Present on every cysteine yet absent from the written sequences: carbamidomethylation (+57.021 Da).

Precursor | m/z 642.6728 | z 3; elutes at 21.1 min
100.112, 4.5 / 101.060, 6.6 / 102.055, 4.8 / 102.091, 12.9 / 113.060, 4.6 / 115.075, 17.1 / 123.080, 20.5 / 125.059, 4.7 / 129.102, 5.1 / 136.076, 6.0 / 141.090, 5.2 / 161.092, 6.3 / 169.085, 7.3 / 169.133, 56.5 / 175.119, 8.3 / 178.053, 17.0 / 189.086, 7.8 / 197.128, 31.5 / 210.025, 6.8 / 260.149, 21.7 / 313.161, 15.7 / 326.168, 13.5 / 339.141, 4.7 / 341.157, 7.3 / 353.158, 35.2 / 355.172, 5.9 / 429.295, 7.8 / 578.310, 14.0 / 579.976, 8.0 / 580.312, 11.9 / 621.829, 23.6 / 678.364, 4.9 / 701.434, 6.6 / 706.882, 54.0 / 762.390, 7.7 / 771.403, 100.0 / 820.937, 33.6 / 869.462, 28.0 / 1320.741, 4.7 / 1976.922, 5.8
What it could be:
  TSPVEGLSGNPADLEKRR, probability 90%
Mods: none; Molecular formula: C80H136N26O29; Cleavages seen: 8 of 17; Source protein: Plasma membrane calcium-transporting ATPase 4 (ATP2B4, P23634); Protein positions: 60-77; Species: Homo sapiens; Residues the ladder does not order: T1-S2, V4-E5, G9-D13, L14-R17
Ions assigned: 102.055 immonium E, 161.092 a2, 169.133 internal-PV-28, 175.119 y1, 189.086 b2, 197.128 internal-PV, 326.168 internal-PVE, 578.310 y10^2, 579.976 y16^3, 580.312 y16^3 iso1, 621.829 y11^2, 678.364 y12^2, 701.434 y5, 706.882 y13^2, 762.390 y14-18^2, 820.937 y15^2, 869.462 y16^2

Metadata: Organism(s): Homo sapiens. Experimental condition: material: ejaculated spermatozoa. Protein cleavage by trypsin. MS/MS fragmentation: HCD.